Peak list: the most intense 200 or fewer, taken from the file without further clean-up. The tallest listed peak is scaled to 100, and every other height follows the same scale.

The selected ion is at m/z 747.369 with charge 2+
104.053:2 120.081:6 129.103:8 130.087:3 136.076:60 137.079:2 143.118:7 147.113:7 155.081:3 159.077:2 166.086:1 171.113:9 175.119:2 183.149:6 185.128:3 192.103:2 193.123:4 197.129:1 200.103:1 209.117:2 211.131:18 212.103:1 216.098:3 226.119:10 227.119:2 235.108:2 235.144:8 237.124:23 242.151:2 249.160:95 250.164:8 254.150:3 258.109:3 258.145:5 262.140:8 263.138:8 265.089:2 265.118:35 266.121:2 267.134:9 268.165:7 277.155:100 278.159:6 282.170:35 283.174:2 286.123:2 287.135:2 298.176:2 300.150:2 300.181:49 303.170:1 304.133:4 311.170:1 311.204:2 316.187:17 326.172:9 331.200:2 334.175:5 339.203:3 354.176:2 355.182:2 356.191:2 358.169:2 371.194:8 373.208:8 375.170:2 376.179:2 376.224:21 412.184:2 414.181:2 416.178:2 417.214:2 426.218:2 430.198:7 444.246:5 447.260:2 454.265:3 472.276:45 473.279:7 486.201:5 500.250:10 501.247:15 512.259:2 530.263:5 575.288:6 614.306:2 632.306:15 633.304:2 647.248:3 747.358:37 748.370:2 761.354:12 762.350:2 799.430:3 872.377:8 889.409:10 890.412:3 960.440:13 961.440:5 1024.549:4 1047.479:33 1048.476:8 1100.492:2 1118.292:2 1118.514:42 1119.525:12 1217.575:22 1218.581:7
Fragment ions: 129.103 -> y1-H2O, 130.087 -> y1-NH3, 136.076 -> Imm-Y, 137.079 -> Imm-Y iso1, 143.118 -> internal VA-CO, 147.113 -> y1, 159.077 -> internal AS, 171.113 -> internal VA, 200.103 -> internal AQ, 235.144 -> internal YV-CO, 249.160 -> a2, 250.164 -> a2 iso1, 258.109 -> internal QE, 258.145 -> internal VAS, 262.140 -> y2, 263.138 -> internal YV, 277.155 -> b2, 278.159 -> b2 iso1, 287.135 -> internal SAQ, 326.172 -> internal PLD, 334.175 -> internal YVA, 358.169 -> internal ASAQ, 376.224 -> b3, 416.178 -> internal SAQE, 447.260 -> b4, 454.265 -> y4-H2O, 472.276 -> y4, 473.279 -> y4 iso1, 486.201 -> internal C(cam)PLD, 632.306 -> y5, 633.304 -> y5 iso1, 761.354 -> y6, 872.377 -> y7-NH3, 889.409 -> y7, 890.412 -> y7 iso1, 960.440 -> y8, 961.440 -> y8 iso1, 1047.479 -> y9, 1048.476 -> y9 iso1, 1100.492 -> y10-H2O, 1118.514 -> y10, 1119.525 -> y10 iso1, 1217.575 -> y11, 1218.581 -> y11 iso1
Candidates, best first:
- LYVASAQEC(cam)PLDK (very high, 99%)
Modified residues: carbamidomethylation on C9
Molecular formula: C65H104N16O22S
Calculated monoisotopic mass: 1492.7232 Da
Intensity explained: 61%
Backbone bonds with an ion: 10 of 12
Taxon: Myxococcus xanthus
Measured neutral mass: 1492.723 Da

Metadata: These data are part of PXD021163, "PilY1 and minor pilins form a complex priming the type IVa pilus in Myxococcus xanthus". The biological material was derived from Myxococcus xanthus DK 1622. Cells lysed in 2% SLS at 95 °C, reduced (TCEP), alkylated (iodoacetamide), acetone precipitated, trypsin digested, C18 desalted; nanoLC C18 120 min gradient on Q Exactive Plus, data-dependent MS/MS, label-free quantification (iBAQ). Recorded for this sample: strain: DK1622 derivative. Protease for the digest: trypsin.